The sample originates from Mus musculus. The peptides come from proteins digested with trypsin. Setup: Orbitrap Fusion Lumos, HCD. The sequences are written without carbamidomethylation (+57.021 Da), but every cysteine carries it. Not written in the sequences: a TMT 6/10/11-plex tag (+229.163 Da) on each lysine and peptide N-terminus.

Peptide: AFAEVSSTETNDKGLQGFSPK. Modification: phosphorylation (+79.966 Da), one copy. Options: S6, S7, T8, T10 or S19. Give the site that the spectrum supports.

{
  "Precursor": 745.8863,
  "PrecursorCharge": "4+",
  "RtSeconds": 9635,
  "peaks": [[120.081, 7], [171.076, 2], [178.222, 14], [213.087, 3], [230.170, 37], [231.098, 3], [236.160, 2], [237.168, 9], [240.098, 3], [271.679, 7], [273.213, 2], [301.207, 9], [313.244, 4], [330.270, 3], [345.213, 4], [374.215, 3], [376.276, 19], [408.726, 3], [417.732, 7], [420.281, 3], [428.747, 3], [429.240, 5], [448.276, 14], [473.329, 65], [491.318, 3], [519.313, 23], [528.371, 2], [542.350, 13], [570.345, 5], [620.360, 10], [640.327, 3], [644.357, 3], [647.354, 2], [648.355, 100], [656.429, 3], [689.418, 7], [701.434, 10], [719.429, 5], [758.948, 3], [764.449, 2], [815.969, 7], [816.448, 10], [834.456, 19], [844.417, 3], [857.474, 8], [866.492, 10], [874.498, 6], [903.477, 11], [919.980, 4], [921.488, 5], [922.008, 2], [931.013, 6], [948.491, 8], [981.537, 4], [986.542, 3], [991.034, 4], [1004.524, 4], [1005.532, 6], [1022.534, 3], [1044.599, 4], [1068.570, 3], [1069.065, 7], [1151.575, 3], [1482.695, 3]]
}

The residue carrying it is S19: AFAEVSSTETNDKGLQGFS[Phospho]PK. Putting the modification on S19 matches b13²⁺ at 919.980, b14²⁺ at 948.491 and b16²⁺ at 1069.065; putting it on T10 does not. The assignment to S19 agrees with b13²⁺ at 919.980, b14²⁺ at 948.491 and b16²⁺ at 1069.065, while the assignment to T8 does not. Ion(s) b7 at 921.488, b14²⁺ at 948.491 and b16²⁺ at 1069.065: match for S19, no match for S7.

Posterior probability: 0.99
Marked peaks: 376.28 y1, 473.33 y2, 237.17 y2²⁺, 640.33 y3, 844.42 y5, 301.21 b1, 448.28 b2, 519.31 b3, 648.36 b4, 834.46 b6, 921.49 b7, 1022.53 b8, 1151.58 b9, 919.98 b13²⁺, 948.49 b14²⁺, 1069.07 b16²⁺, 542.35 y3-H3PO4, 271.68 y3-H3PO4²⁺, 689.42 y4-H3PO4, 345.21 y4-H3PO4²⁺, 874.50 y6-H3PO4, 1044.60 y8-H3PO4, 701.43 y9-H3PO4²⁺, 758.95 y10-H3PO4²⁺, 815.97 y11-H3PO4²⁺, 866.49 y12-H3PO4²⁺, 931.01 y13-H3PO4²⁺, 981.54 y14-H3PO4²⁺, 1068.57 y16-H3PO4²⁺, 816.45 b6-H2O, 903.48 b7-H2O, 1004.52 b8-H2O, 273.21 a1, 420.28 a2, 491.32 a3, 620.36 a4, 213.09 int TE-H2O, 231.10 int TE, 528.37 int KGL, 644.36 int NDKG, 656.43 int KGLQ, 120.08 imm(F), 230.17 intact tag